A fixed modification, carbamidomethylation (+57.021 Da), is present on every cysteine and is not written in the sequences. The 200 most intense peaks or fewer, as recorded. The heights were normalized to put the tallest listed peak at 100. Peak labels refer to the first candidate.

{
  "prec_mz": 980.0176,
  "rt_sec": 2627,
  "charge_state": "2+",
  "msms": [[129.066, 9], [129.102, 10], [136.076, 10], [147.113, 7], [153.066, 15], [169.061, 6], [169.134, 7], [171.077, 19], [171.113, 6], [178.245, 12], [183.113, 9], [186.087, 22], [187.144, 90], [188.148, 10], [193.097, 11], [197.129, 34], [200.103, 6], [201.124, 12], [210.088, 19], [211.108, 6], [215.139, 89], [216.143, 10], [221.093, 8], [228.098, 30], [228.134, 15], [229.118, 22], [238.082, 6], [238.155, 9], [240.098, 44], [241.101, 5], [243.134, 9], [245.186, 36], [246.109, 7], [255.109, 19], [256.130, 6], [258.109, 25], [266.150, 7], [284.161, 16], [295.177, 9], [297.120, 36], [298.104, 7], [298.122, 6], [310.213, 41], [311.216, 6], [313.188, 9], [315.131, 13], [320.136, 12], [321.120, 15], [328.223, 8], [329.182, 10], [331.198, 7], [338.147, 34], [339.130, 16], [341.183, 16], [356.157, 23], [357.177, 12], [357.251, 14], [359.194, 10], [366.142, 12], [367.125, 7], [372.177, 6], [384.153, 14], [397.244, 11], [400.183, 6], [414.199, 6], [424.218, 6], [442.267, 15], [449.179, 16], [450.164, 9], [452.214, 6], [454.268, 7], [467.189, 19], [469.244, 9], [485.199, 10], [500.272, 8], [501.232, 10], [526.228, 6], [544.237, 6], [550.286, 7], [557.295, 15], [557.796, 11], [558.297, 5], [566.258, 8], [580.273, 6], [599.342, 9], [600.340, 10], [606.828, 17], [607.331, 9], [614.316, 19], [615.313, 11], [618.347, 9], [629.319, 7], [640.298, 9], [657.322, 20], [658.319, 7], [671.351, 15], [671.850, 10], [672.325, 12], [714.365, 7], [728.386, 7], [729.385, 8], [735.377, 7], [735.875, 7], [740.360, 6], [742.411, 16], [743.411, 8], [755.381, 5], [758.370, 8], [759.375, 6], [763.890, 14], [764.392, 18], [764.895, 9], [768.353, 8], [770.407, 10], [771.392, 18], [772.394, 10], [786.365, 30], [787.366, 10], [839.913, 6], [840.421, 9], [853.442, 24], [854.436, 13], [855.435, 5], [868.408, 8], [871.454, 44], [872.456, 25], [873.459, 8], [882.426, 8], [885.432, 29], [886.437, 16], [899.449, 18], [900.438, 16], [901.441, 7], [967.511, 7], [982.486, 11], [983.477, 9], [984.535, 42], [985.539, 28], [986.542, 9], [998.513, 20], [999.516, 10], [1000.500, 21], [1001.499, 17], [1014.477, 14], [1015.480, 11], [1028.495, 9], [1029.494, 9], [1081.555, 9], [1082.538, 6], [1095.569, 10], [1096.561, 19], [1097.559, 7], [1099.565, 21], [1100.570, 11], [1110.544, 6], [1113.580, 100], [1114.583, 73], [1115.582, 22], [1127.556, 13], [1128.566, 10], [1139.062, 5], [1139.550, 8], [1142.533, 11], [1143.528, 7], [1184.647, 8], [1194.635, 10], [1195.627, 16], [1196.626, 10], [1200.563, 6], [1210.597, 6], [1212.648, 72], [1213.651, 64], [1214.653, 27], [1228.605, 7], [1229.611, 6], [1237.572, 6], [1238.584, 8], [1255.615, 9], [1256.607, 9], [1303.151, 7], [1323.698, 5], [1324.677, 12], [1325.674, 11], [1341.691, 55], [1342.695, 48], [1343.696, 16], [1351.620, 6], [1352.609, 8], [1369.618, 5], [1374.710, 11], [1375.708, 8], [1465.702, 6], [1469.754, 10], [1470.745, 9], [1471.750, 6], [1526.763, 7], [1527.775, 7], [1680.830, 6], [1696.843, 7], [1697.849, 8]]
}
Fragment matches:
y2 +IL	245.186
y6	618.347
b2 +IT	215.139
b3 +I	328.223
b4 +N	442.267
b6 +GD	614.316
b7 +K	742.411
b8 +E	871.454
b9 +L	984.535
b10 +E	1113.580
b10++	557.295
b11 +V	1212.648
b11++	606.828
b12 +E	1341.691
b12++	671.351
b13 +Q	1469.754
b13++	735.377
b14 +G	1526.763
b14++	763.890
y6-H2O	600.340
y7-H2O	729.385
b2-H2O	197.129
b3-H2O	310.213
b8-H2O	853.442
b9-NH3	967.511
b10-H2O	1095.569
b10-NH3	1096.561
b11-H2O	1194.635
b11-NH3	1195.627
b12-NH3	1324.677
b14-NH3++	755.381
b16-H2O	1696.843
a2	187.144
a11	1184.647
internal QG	186.087
internal EV-CO	201.124
internal EV-H2O	211.108
internal GST-H2O	228.098
internal IN	228.134
internal EV	229.118
internal EQ-H2O	240.098
internal EL	243.134
internal GST	246.109
internal EQ	258.109
internal EQG-H2O	297.120
internal EQG	315.131
internal TIN	329.182
internal VEQ	357.177
internal GSTI	359.194
internal ELE	372.177
internal INGD	400.183
internal VEQG	414.199
internal KELE	500.272
a2 iso1	188.148
b2 iso1	216.143
internal EQ-H2O iso1	241.101
internal EQG-H2O iso1	298.122
b3-H2O iso1	311.216
b10++ iso1	557.796
b10++ iso2	558.297
b11++ iso1	607.331
b12++ iso1	671.850
b13++ iso1	735.875
b7 iso1	743.411
b14++ iso1	764.392
b14++ iso2	764.895
b8 iso1	872.456
b8 iso2	873.459
b9 iso1	985.539
b9 iso2	986.542
b10-NH3 iso1	1097.559
b10 iso1	1114.583
b10 iso2	1115.582
b11-NH3 iso1	1196.626
b11 iso1	1213.651
b11 iso2	1214.653
b12-NH3 iso1	1325.674
b12 iso1	1342.695
b12 iso2	1343.696
b13 iso1	1470.745
b13 iso2	1471.750
b14 iso1	1527.775
b16-H2O iso1	1697.849
Possible identities: {"ITINGDKELEVEQGSTIL": "secure, 99%"}
Mods: none
Elemental formula: C84H143N21O32
Precursor error: -0.1 ppm
Intensity explained: 58%
Cleavages seen: 13 of 17
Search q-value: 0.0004
Neutral mass: 1958.021 Da
Termini: one end was not made by the enzyme
Order taken from the database: I1-T2, G5-D6, S15-T16

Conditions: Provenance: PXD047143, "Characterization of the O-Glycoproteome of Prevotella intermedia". The analysed material came from Prevotella intermedia ATCC 25611 = DSM 20706. The proteins underwent trypsin digestion. Instrument of acquisition: Orbitrap Fusion Lumos.